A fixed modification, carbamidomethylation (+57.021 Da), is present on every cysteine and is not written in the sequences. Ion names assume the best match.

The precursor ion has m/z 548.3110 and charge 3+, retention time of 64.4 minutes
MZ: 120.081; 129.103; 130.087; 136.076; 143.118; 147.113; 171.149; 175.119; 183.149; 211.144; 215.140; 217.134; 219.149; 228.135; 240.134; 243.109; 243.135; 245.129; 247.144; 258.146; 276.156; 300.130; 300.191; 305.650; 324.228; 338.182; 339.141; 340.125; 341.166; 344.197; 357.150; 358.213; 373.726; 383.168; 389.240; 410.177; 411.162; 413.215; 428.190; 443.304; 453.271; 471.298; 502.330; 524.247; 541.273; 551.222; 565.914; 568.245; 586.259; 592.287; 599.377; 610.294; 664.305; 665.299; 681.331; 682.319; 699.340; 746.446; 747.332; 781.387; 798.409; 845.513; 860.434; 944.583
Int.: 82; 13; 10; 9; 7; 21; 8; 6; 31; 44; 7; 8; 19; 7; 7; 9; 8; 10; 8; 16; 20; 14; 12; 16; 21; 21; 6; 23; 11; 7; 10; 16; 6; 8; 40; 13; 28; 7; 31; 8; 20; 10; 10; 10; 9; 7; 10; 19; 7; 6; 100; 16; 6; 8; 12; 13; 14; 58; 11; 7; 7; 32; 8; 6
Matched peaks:
y5 599.377
immonium F 120.081
y6 746.446
PI internal 211.144
y3 389.240
y7 845.513
PI-CO internal 183.149
b4 428.190
b4-NH3 411.162
b3-NH3 340.125
y1 147.113
PII internal 324.228
PIIE internal 453.271
y2 276.156
VF-CO internal 219.149
b6-H2O 610.294
FPI internal 358.213
y2-H2O 258.146
b7 699.340
NNA internal 300.130
b7-NH3 682.319
y1-H2O 129.103
b4-H2O 410.177
b7-H2O 681.331
y5²⁺ 300.191
FPII internal 471.298
y1-NH3 130.087
b5-NH3 524.247
b3 357.150
FP internal 245.129
b2 243.109
b5 541.273
FP-CO internal 217.134
IE internal 243.135
VF internal 247.144
IE-CO internal 215.140
VFP internal 344.197
b8 798.409
NNAI internal 413.215
b8-NH3 781.387
b3-H2O 339.141
y6²⁺ 373.726
y8 944.583
Ranked matches:
  QNNAISAVVFPIIEK, probability 0.99
Theoretical neutral mass: 1641.9090 Da
Share of listed intensity explained: 81%
Bonds covered: 11 of 14
Neutral mass: 1641.911 Da
Order taken from the database: Q1-N2, S6-A7, P11-I12

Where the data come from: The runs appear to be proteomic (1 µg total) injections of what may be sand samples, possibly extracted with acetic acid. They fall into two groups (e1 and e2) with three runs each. For digestion, trypsin was used. Method used for fragmentation: HCD.